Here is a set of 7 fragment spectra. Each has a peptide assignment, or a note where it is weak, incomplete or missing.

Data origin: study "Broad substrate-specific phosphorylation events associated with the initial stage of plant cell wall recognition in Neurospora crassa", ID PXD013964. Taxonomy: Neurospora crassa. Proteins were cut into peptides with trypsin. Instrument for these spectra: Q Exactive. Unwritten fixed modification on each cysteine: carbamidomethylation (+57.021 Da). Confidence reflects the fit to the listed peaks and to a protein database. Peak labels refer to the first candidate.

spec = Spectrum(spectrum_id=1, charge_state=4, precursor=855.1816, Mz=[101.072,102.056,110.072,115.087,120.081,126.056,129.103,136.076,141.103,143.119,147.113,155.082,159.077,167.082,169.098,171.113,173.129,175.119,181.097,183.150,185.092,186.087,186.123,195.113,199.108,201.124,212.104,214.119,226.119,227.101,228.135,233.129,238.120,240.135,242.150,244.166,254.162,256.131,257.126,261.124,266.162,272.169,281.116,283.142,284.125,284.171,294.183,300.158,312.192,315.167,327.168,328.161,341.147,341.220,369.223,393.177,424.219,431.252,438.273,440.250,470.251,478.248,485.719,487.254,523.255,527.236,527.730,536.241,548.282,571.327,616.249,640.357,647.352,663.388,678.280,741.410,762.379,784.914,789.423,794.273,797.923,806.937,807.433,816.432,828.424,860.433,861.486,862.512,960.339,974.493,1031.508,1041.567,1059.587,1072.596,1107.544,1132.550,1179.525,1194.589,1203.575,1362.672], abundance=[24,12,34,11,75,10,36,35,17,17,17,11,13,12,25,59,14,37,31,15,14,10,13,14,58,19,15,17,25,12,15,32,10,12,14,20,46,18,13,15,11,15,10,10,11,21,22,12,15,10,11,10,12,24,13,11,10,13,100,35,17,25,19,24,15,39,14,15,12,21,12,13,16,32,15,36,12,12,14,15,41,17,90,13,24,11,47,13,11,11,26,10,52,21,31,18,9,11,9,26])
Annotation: 147.113 (y1 +K); 244.166 (y2 +P); 341.220 (y3 +P); 171.113 (y3^2+); 438.273 (y4 +P); 663.388 (y6 +PQ); 861.486 (y8 +PT); 431.252 (y8^2+); 1059.587 (y10 +PT); 794.273 (b7); 129.103 (y1-H2O); 1041.567 (y10-H2O); 741.410 (y14-NH3^2+); 960.339 (b9-H2O); 616.249 (b12-H2O^2+); 294.183 (internal LPT-H2O); 300.158 (internal TPT); 312.192 (internal LPT); 315.167 (internal SLN); 327.168 (internal QPT); 424.219 (internal QPTP); 440.250 (internal PTLQ); 101.072 (immonium Q); 110.072 (immonium H)
Top candidate: S[+79.9663]SSDHSLPSIASLNVGSSLPTLQPTPTPQPPPK, probability 0.50; SSSDHS[+79.9663]LPSIASLNVGSSLPTLQPTPTPQPPPK, probability 0.20; SS[+79.9663]SDHSLPSIASLNVGSSLPTLQPTPTPQPPPK, probability 0.05; SSS[+79.9663]DHSLPSIASLNVGSSLPTLQPTPTPQPPPK, probability 0.05
Too few site-determining ions to place the modification firmly.
Protein match: Transcription factor ccg-8 (ccg-8, Q01306); Location: 170-202; Observed mass: 3416.697 Da

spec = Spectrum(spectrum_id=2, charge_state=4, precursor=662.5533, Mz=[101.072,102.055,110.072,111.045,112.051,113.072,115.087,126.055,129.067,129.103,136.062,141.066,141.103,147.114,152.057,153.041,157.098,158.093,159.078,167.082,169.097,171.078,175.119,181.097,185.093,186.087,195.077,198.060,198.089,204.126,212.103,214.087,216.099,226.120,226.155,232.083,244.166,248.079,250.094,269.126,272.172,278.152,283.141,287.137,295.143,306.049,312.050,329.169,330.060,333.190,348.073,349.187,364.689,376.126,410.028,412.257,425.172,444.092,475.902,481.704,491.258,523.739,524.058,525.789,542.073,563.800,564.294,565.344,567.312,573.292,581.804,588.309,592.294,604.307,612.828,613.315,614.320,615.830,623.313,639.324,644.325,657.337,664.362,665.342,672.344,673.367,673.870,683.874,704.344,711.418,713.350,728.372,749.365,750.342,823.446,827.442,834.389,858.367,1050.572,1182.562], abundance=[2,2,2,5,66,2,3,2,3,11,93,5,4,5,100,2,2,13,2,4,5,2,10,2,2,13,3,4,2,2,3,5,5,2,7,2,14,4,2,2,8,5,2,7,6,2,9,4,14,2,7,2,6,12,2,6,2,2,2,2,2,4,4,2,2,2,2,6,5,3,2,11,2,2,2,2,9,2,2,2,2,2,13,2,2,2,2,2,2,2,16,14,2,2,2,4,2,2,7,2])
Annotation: 147.114 (y1 +K); 244.166 (y2 +P); 412.257 (y4 +PA); 711.418 (y7 +GNK); 1050.572 (y10 +PNQ); 525.789 (y10^2+); 713.350 (y13^2+ +PPT[+79.9663]); 475.902 (y13^3+); 186.087 (b2 +NA); 287.137 (b3 +T); 129.103 (y1-H2O); 226.155 (y2-H2O); 567.312 (y11-H3PO4^2+); 615.830 (y12-H3PO4^2+); 664.362 (y13-H3PO4^2+); 704.344 (y13-H2O^2+); 269.126 (b3-H2O); 158.093 (a2); 101.072 (immonium Q)
Top candidate: NATSS[+79.9663]PQVTNAAPPT[+79.9663]PNQGNKPAPK, probability 0.70; NATS[+79.9663]SPQVTNAAPPT[+79.9663]PNQGNKPAPK, probability 0.15; none of these, probability 0.15
Too few site-determining ions to place the modification firmly.
Protein match: SOM1 protein (NCU05791, V5IKI4); Location: 666-690; Observed mass: 2646.184 Da

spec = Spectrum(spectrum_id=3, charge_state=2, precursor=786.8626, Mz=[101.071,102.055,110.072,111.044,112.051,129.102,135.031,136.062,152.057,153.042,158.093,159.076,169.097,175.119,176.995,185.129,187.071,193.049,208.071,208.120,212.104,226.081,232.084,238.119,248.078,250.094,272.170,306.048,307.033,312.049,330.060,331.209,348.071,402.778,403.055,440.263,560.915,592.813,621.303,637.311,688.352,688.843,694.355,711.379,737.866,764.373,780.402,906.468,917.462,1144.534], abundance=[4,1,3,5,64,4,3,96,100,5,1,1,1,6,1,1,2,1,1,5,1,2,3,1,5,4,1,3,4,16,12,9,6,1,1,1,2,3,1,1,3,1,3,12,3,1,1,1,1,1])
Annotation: 175.119 (y1 +R); 331.209 (y3 +VG); 711.379 (y7); 185.129 (b2 +LA); 158.093 (y1-NH3); 694.355 (y7-NH3); 780.402 (y8-H3PO4); 917.462 (y9-H3PO4); 764.373 (b8-H3PO4); 1144.534 (b12-H3PO4); 737.866 (precursor-H3PO4^2+); 101.071 (immonium Q); 110.072 (immonium H)
Top candidate: LAQSASHS[+79.9663]PPADVGR, probability 0.85; none of these, probability 0.15
Protein match: Nitrogen catabolic enzyme regulatory protein (nit-2, P19212); Location: 688-702; Observed mass: 1571.711 Da; Stretches of unproven order: L1-A2, Q3-S8, P9-D12, V13-G14

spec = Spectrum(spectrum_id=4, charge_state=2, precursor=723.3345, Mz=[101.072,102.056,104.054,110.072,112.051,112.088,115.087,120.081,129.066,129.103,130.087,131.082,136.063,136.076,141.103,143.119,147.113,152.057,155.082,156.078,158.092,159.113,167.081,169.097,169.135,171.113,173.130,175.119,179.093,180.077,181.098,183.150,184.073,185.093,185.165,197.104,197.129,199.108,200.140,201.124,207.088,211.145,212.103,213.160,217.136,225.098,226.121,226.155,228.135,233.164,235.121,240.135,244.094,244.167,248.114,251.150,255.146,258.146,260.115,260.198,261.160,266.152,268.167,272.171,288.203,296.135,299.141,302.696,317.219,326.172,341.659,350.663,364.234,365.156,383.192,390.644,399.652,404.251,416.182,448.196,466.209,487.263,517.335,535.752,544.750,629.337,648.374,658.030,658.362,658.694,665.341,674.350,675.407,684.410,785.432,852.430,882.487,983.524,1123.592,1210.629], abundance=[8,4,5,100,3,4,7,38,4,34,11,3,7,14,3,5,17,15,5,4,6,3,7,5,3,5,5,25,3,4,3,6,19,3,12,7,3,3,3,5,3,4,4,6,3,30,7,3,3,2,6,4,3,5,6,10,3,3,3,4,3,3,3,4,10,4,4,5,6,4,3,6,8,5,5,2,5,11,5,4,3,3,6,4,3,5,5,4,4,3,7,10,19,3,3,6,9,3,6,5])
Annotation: 147.113 (y1 +K); 260.198 (y2 +L); 317.219 (y3 +G); 404.251 (y4 +S); 517.335 (y5 +L); 648.374 (y6 +M); 785.432 (y7 +H); 882.487 (y8 +P); 983.524 (y9 +T); 225.098 (b2 +HS); 296.135 (b3 +A); 399.652 (b7^2+); 129.103 (y1-H2O); 130.087 (y1-NH3); 1123.592 (y11-H3PO4); 1210.629 (y12-H3PO4); 207.088 (b2-H2O); 365.156 (b4-H3PO4); 466.209 (b5-H3PO4); 350.663 (b7-H3PO4^2+); 390.644 (b7-H2O^2+); 416.182 (b8-H3PO4^2+); 544.750 (b11-H3PO4^2+); 197.104 (a2); 674.350 (precursor-H3PO4^2+); 240.135 (internal LSG-H2O); 258.146 (internal LSG); 104.054 (immonium M); 110.072 (immonium H)
Top candidate: HSAS[+79.9663]TPHMLSGLK, probability 0.80; HSAST[+79.9663]PHMLSGLK, probability 0.20
Too few site-determining ions to place the modification firmly.
Protein match: protein-tyrosine-phosphatase (NCU06252, Q7SB61); Location: 234-246; Observed mass: 1444.654 Da

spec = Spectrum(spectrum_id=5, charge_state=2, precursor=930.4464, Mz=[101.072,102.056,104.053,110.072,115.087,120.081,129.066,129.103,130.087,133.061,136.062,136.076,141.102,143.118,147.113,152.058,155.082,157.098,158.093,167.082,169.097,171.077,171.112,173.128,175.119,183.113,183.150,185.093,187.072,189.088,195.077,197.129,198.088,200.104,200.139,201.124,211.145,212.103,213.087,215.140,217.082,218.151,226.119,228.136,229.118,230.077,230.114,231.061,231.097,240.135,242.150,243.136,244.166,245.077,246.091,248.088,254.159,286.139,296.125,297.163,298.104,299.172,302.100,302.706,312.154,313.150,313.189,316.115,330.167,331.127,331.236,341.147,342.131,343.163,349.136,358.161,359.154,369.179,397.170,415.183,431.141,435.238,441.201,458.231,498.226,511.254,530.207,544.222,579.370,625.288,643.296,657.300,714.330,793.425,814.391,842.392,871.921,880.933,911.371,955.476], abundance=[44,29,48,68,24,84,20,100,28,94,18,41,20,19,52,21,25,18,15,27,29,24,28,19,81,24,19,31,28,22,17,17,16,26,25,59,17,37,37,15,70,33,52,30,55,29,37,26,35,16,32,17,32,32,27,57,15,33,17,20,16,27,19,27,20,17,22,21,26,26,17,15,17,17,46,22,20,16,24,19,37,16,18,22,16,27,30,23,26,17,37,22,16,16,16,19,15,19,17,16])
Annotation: 133.061 (y1 +N); 248.088 (y2 +D); 349.136 (y3 +T); 229.118 (b2 +ID); 358.161 (b3 +E); 415.183 (b4 +G); 544.222 (b5 +E); 643.296 (b6 +V); 955.476 (b9 +LQA); 230.077 (y2-H2O); 231.061 (y2-NH3); 331.127 (y3-H2O); 397.170 (b4-H2O); 625.288 (b6-H2O); 201.124 (a2); 330.167 (a3); 101.072 (immonium Q); 102.056 (immonium E)
Top candidate: IDEGEVLQAVQTEVTDN, probability 0.99
Protein match: HAD superfamily hydrolase (NCU08666, Q7S8W9); Location: 326-342; Observed mass: 1858.878 Da; Stretches of unproven order: I1-D2, L7-A9, V10-V14

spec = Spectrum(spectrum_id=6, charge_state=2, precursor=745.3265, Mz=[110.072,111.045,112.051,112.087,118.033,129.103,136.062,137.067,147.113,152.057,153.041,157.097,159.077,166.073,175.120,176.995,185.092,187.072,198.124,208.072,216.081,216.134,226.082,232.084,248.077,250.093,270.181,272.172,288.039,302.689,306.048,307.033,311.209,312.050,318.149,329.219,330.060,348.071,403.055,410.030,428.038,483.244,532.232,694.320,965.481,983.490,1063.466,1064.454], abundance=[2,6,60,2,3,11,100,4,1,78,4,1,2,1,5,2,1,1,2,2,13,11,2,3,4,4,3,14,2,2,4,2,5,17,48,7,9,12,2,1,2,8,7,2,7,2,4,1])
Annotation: 175.120 (y1 +R); 272.172 (y2 +P); 216.134 (b2 +SK); 329.219 (b3 +I); 1063.466 (y10-H3PO4); 532.232 (y10-H3PO4^2+); 198.124 (b2-H2O); 311.209 (b3-H2O); 112.087 (immonium R-NH3)
Top candidate: SKIPGGS[+79.9663]KTDS[+79.9663]PR, probability 0.40; SKIPGGSKT[+79.9663]DS[+79.9663]PR, probability 0.40; SKIPGGS[+79.9663]KT[+79.9663]DSPR, probability 0.05; none of these, probability 0.15
Too few site-determining ions to place the modification firmly.
Protein match: Serine/threonine-protein phosphatase (pzl-1, V5IQF0); Location: 44-56; Observed mass: 1488.638 Da

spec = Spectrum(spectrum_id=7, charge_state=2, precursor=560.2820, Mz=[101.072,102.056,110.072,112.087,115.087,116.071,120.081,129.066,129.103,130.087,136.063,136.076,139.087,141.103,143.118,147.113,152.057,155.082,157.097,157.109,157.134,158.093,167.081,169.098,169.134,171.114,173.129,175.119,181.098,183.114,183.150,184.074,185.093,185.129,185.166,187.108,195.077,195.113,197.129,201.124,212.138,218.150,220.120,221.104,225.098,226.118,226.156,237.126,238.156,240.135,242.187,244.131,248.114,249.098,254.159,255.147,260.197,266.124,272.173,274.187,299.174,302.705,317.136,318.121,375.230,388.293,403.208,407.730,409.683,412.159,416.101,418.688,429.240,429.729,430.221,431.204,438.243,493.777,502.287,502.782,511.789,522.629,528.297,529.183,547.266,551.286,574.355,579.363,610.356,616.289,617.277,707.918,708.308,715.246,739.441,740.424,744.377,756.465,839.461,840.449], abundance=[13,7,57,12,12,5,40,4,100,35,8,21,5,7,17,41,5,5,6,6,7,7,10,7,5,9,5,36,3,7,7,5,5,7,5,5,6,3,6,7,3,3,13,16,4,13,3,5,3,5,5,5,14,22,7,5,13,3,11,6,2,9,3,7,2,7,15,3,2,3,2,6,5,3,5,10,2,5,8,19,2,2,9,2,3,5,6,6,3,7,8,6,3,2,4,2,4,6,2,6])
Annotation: 147.113 (y1 +K); 260.197 (y2 +L); 388.293 (y3 +K); 574.355 (y5 +AD); 266.124 (b2 +QH); 129.103 (y1-H2O); 130.087 (y1-NH3); 242.187 (y2-H2O); 756.465 (y7-H3PO4); 248.114 (b2-H2O); 249.098 (b2-NH3); 416.101 (b3-NH3); 529.183 (b4-NH3); 715.246 (b6-NH3); 438.243 (b8-H3PO4^2+); 101.072 (a1); 110.072 (immonium H)
Top candidate: QHS[+79.9663]LADKLK, probability 0.99
Protein match: Uncharacterized protein (NCU07503, Q7SG39); Location: 139-147; Observed mass: 1118.549 Da; Stretches of unproven order: Q1-H2, S3-L4, A5-D6